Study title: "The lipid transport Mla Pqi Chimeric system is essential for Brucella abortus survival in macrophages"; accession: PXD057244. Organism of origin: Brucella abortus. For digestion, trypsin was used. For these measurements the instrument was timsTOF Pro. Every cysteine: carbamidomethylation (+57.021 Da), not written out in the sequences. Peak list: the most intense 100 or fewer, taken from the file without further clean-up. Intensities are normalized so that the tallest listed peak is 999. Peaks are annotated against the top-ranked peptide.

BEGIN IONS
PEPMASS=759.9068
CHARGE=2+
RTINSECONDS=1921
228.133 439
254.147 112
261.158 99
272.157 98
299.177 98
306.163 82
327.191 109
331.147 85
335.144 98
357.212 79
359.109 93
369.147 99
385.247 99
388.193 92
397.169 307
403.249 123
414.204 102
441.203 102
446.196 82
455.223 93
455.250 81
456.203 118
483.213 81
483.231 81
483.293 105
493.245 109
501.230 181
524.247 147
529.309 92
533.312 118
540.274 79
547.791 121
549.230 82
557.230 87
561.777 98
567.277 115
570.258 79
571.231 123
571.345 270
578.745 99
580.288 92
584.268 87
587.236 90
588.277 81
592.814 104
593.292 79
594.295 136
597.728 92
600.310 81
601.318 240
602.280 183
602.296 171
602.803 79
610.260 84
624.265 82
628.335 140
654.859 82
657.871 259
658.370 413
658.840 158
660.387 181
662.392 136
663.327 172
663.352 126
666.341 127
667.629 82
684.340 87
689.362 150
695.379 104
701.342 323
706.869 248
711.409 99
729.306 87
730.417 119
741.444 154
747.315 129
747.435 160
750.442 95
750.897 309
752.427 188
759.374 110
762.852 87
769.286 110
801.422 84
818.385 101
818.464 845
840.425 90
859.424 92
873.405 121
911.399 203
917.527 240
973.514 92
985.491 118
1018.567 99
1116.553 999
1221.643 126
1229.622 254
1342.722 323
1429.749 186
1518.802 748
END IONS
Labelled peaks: 403.249 (y4+), 660.387 (y6+ +KE), 747.435 (y7+ +S), 818.464 (y8+ +A), 917.527 (y9+ +V), 1018.567 (y10+ +T), 228.133 (b2+ +LN), 299.177 (b3+ +A), 414.204 (b4+ +D), 501.230 (b5+ +S), 602.280 (b6+ +T), 701.342 (b7+ +V), 859.424 (b9+ +AS), 1116.553 (b11+ +KE), 1229.622 (b12+ +I), 1342.722 (b13+ +L), 1429.749 (b14+ +S), 272.157 (y3-H2O+), 385.247 (y4-H2O+), 801.422 (y8-NH3+), 397.169 (b4-NH3+), 483.213 (b5-H2O+), 584.268 (b6-H2O+), 663.352 (b13-NH3++), 706.869 (b14-NH3++), 750.897 (precursor-H2O++), 1518.802 (precursor+)
Call: LNADSTVASKEILSA (prob. 99%)
PTMs: none
Theoretical neutral mass: 1517.7937 Da
Share of listed intensity explained: 45%
Bond coverage: 12 of 14
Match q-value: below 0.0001
Species: Brucella abortus
Precursor neutral mass: 1517.799 Da
Stretches of unproven order: L1-N2, K10-E11